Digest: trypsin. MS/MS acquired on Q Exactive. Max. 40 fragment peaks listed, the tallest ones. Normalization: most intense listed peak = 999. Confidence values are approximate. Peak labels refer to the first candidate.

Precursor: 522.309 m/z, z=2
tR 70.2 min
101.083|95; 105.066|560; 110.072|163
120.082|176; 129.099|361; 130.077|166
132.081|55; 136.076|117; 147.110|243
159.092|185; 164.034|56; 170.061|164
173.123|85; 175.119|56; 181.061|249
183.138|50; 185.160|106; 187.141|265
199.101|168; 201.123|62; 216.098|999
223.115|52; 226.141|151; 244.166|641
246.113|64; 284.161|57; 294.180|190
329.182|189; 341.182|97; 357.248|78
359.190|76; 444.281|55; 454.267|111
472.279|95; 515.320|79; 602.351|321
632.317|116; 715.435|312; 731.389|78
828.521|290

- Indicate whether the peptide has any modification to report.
  No modifications to list.

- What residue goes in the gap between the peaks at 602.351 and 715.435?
  The spacing comes out at 113.084. That corresponds to leucine or isoleucine (L/I), residue mass 113.084.

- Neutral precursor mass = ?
  Taking the proton mass 1.00728 off the m/z and then multiplying by 2 gives 1042.603 Da.

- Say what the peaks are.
  216.10 b2, 244.17 y2, 602.35 y6, 715.44 y7, 828.52 y8, 329.18 b3, 515.32 y5, 357.25 y3, 359.19 int LSGT, 201.12 int LS

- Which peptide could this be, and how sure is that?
  SQLLSGTLPK
ID confidence: 98%

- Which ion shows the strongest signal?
  The ion at m/z 216.098 is b2, corresponding to the first 2 residues (SQ), charge 1+.

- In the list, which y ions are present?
  y2, y3, y5, y6, y7 and y8.